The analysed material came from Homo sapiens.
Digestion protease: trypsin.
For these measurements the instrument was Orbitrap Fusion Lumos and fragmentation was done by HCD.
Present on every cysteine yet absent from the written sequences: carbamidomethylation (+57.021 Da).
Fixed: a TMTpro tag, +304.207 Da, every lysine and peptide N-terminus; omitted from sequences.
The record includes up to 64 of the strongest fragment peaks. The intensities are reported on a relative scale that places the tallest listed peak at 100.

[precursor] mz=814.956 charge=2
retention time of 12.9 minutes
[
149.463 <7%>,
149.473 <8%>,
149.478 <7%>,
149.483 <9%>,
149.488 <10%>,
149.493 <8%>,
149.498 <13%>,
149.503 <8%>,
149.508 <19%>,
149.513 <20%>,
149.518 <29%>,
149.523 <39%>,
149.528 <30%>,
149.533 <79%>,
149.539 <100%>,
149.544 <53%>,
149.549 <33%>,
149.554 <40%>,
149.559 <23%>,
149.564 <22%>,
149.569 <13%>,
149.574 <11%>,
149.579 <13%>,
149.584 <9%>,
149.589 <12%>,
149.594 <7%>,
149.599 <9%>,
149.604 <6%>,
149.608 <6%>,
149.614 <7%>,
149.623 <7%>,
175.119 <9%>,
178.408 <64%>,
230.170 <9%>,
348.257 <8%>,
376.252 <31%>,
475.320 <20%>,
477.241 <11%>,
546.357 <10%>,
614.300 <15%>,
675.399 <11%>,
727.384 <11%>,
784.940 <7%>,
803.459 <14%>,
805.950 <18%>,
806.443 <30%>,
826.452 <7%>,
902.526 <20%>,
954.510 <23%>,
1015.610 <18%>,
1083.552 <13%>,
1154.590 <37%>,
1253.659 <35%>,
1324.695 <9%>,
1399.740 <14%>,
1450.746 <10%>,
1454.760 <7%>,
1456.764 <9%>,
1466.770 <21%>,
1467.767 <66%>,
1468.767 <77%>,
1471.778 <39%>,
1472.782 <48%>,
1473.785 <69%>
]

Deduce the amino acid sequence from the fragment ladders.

Precursor m/z 814.956, charge 2+, neutral mass 1627.897 Da.

y series, read from the C-terminus, starting from water plus a proton (19.018):
y1 175.119: +156.101 = R
y? 477.241: +302.122 = an unassigned stretch
y? 614.300: +137.059 = H
y? 727.384: +113.084 = L/I
y? 826.452: +99.068 = V
y? 954.510: +128.058 = Q
y? 1083.552: +129.042 = E
y? 1154.590: +71.038 = A
y? 1253.659: +99.069 = V
Subtract the last y ion from the whole peptide (MH+): 375.25 = A with the terminal +304.21

b fragments, read from the N-terminus, starting with one proton (1.007):
b1 376.252: +375.245 = A with the terminal +304.21
b2 475.320: +99.068 = V
b3 546.357: +71.037 = A
b4 675.399: +129.042 = E
b5 803.459: +128.060 = Q
b6 902.526: +99.067 = V
b7 1015.610: +113.084 = L/I

That gives AVAEQVLH{302.122}R; these steps do not settle the rest. L is written for L/I.

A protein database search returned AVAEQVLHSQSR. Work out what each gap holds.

302.122 = SQS (calculated 302.123)
Peptide mass: 1627.897 Da (calculated).

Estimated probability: 99%
Peak identities: 175.12 is y1; 348.26 is a1; 376.25 is b1; 475.32 is b2; 477.24 is y4; 546.36 is b3; 614.30 is y5; 675.40 is b4; 727.38 is y6; 803.46 is b5; 805.95 is prec-H2O²⁺; 806.44 is prec-NH3²⁺; 826.45 is y7; 902.53 is b6; 954.51 is y8; 1015.61 is b7; 1083.55 is y9; 1154.59 is y10; 1253.66 is y11